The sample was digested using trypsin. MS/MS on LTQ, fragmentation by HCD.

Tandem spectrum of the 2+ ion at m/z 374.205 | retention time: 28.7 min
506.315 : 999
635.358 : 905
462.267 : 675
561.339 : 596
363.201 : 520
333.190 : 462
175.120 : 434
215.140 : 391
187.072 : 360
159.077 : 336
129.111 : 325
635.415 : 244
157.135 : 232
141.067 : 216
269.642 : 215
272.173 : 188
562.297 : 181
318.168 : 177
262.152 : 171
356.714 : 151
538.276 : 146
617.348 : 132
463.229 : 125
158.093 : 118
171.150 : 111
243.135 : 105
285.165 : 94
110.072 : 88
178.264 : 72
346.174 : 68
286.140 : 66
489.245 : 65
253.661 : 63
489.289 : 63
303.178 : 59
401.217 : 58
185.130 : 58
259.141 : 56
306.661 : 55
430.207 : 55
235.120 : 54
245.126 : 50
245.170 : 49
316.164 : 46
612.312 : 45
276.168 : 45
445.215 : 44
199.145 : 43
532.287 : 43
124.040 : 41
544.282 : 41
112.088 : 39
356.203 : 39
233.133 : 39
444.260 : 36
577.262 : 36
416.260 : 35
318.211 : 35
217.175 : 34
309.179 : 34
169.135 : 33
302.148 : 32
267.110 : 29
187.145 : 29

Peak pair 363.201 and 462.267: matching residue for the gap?
The gap equals 99.066 and corresponds to valine (V), which has a residue mass of 99.068.

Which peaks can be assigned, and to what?
175.120 = y1; 276.168 = y2; 363.201 = y3; 462.267 = y4; 561.339 = y5; 187.072 = b2; 286.140 = b3; 158.093 = y1-17; 259.141 = y2-17; 346.174 = y3-17; 444.260 = y4-18; 159.077 = a2; 112.088 = imm(R-17)

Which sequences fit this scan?
GEVVSTR (0.98)

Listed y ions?
y1, y2, y3, y4 and y5.

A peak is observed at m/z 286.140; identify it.
Peak at m/z 286.140, assigned b3: the first 3 residues (GEV), charge 1+.